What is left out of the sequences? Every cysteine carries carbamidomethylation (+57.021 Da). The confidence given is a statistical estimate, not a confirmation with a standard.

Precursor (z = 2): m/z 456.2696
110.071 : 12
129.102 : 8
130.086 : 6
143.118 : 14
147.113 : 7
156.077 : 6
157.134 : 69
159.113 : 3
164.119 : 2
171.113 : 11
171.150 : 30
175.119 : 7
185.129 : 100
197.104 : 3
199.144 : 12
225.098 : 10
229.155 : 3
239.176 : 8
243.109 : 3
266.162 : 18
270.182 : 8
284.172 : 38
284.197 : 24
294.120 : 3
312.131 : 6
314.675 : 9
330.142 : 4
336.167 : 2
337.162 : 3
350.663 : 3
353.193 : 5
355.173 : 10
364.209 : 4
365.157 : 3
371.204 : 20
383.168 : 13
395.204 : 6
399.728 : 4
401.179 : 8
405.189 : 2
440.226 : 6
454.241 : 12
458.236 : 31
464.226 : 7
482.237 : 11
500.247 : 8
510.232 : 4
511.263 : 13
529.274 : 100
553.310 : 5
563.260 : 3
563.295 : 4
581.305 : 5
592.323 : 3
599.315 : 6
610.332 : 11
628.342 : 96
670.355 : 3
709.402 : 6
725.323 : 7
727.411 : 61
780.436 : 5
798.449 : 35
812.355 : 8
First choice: LAVVASSHK (confident)
Mods: none; Calculated monoisotopic mass: 910.5236 Da; Explained intensity: 83%; Taxon: Homo sapiens; Residues the ladder does not order: none
Fragment ions:
- imm(H), 110.071
- y1-18, 129.102
- y1-17, 130.086
- internal AV-28, 143.118
- y1, 147.113
- a2, 157.134
- internal AV, 171.113
- internal VV-28, 171.150
- b2, 185.129
- internal SH-28, 197.104
- internal VV, 199.144
- internal SH, 225.098
- y2-18, 266.162
- internal AVV, 270.182
- y2, 284.172
- b3, 284.197
- internal SSH-18, 294.120
- internal SSH, 312.131
- y6(2+), 314.675
- y3-18, 353.193
- y7(2+), 364.209
- y3, 371.204
- internal ASSH, 383.168
- y8(2+), 399.728
- y4-18, 440.226
- y4, 458.236
- y5-18, 511.263
- y5, 529.274
- y6-18, 610.332
- y6, 628.342
- y7-18, 709.402
- y7, 727.411
- y8-18, 780.436
- y8, 798.449

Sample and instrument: The origin of the sample is Homo sapiens. The sample: clinical group: histologically normal; time: adult; material: rectum; extract: SDS-PAGE gel protein fractionation; method: gel fractionation, LTQ Orbitrap Elite; fraction: 06. The spectra were recorded with HCD fragmentation.